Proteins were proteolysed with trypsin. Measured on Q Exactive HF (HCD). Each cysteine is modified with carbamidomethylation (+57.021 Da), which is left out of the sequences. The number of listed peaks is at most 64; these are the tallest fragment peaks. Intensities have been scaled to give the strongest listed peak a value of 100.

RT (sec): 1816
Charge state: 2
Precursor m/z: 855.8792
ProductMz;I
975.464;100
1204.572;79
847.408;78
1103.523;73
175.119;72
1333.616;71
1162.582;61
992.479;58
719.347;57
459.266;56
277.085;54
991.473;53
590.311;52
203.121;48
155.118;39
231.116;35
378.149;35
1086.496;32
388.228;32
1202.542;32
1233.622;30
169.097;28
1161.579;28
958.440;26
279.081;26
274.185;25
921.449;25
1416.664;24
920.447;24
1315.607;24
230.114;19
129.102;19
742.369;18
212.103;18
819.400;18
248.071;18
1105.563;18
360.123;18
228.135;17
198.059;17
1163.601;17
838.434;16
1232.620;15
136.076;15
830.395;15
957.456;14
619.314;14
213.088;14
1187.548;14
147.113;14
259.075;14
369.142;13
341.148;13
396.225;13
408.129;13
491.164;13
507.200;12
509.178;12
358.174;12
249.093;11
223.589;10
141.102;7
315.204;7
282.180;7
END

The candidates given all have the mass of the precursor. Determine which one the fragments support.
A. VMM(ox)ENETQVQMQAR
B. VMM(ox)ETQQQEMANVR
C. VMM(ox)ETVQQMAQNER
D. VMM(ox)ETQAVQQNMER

Answer: B
Match counts for b and y ions: 6 for A, 13 for B, 7 for C and 8 for D.

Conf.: firm
Ions assigned: 175.12 y1, 203.12 a2, 212.10 int. TQ-H2O, 230.11 int. TQ, 231.12 b2, 259.08 int. M(ox)E-H2O, 274.19 y2, 277.09 int. M(ox)E, 279.08 int. MM(ox), 358.17 int. TQQ, 378.15 b3, 388.23 y3, 459.27 y4, 590.31 y5, 719.35 y6, 847.41 y7, 957.46 y8-H2O, 958.44 y8-NH3, 975.46 y8, 1086.50 y9-NH3, 1103.52 y9, 1187.55 y10-NH3, 1204.57 y10, 1315.61 y11-H2O, 1333.62 y11
Probable second peptide in the scan: SCQTAGIATAESSAQAR [z=2] - 248.07 b2, 619.31 y6, 920.45 y9, 991.47 y10, 1161.58 y12, 1232.62 y13